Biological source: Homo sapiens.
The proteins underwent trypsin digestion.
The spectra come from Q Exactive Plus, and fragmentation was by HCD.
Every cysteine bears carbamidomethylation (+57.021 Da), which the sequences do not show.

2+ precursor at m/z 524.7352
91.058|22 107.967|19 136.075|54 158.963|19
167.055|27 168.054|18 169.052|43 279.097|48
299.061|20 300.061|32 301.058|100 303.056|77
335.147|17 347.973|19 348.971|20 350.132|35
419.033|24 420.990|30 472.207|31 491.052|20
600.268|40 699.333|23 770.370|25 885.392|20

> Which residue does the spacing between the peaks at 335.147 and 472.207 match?
The distance between the peaks is 137.060, which fits the residue mass of histidine (H), 137.059.

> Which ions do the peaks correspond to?
| m/z | ion |
|---|---|
| 335.15 | y2 |
| 472.21 | y3 |
| 600.27 | y4 |
| 699.33 | y5 |
| 770.37 | y6 |
| 885.39 | y7 |
| 279.10 | b2 |
| 350.13 | b3 |
| 136.08 | imm(Y) |

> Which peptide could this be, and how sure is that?
YDAVQHCR
Confidence in the match: firm